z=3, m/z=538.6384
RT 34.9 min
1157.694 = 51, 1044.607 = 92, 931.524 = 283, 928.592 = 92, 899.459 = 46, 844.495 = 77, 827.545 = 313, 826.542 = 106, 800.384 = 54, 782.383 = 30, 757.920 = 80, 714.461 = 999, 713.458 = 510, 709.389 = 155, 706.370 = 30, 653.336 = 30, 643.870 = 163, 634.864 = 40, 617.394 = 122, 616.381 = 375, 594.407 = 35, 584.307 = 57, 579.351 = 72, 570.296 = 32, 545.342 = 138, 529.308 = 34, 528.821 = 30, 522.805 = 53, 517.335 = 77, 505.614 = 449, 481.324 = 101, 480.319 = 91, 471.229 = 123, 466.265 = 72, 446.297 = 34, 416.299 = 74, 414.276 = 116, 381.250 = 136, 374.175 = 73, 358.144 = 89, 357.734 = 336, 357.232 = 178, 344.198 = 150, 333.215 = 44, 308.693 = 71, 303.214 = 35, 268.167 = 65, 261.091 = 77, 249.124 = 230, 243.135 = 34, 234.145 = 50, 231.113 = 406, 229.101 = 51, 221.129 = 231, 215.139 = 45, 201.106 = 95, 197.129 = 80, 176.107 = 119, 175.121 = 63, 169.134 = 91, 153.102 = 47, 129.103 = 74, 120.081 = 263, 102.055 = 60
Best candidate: VPMELISEVAELKR [99%]
Chemical formula: C71H124N18O22S | Calculated mass: 1612.8858 Da | Protein: Pyridoxal 5'-phosphate synthase subunit PdxS (pdxS, Q6M115) | Taxon: Methanococcus maripaludis | Measured neutral mass: 1612.893 Da | Stretches of unproven order: none
Peak annotations:
1157.694 = 51 [y10], 1044.607 = 92 [y9], 931.524 = 283 [y8], 928.592 = 92 [none], 899.459 = 46 [b8], 844.495 = 77 [y7], 827.545 = 313 [none], 826.542 = 106 [none], 800.384 = 54 [none], 782.383 = 30 [none], 757.920 = 80 [y13^2], 714.461 = 999 [none], 713.458 = 510 [none], 709.389 = 155 [y12^2], 706.370 = 30 [none], 653.336 = 30 [none], 643.870 = 163 [y11^2], 634.864 = 40 [y11-H2O^2], 617.394 = 122 [none], 616.381 = 375 [y5], 594.407 = 35 [none], 584.307 = 57 [none], 579.351 = 72 [y10^2], 570.296 = 32 [b5], 545.342 = 138 [y4], 529.308 = 34 [none], 528.821 = 30 [none], 522.805 = 53 [y9^2], 517.335 = 77 [none], 505.614 = 449 [y13^3], 481.324 = 101 [none], 480.319 = 91 [none], 471.229 = 123 [internal PMEL], 466.265 = 72 [y8^2], 446.297 = 34 [none], 416.299 = 74 [y3], 414.276 = 116 [none], 381.250 = 136 [none], 374.175 = 73 [internal MEL], 358.144 = 89 [internal PME], 357.734 = 336 [none], 357.232 = 178 [none], 344.198 = 150 [none], 333.215 = 44 [none], 308.693 = 71 [y5^2], 303.214 = 35 [y2], 268.167 = 65 [none], 261.091 = 77 [none], 249.124 = 230 [none], 243.135 = 34 [none], 234.145 = 50 [none], 231.113 = 406 [none], 229.101 = 51 [none], 221.129 = 231 [none], 215.139 = 45 [none], 201.106 = 95 [none], 197.129 = 80 [b2], 176.107 = 119 [none], 175.121 = 63 [y1], 169.134 = 91 [a2], 153.102 = 47 [none], 129.103 = 74 [none], 120.081 = 263 [none], 102.055 = 60 [immonium E]
Likely co-fragmented peptide: FTLPVALVSK/2 at m/z 537.83, with 234.15 y2; 249.12 b2; 333.22 y3; 446.30 y4; 517.34 y5; 713.46 y7; 826.54 y8

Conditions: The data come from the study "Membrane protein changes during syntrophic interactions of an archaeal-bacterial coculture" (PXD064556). Organisms in this study: Nitratidesulfovibrio vulgaris str. Hildenborough and Methanococcus maripaludis S2. Cleavage enzyme: trypsin. Instrument and fragmentation method: Orbitrap Exploris 480, HCD.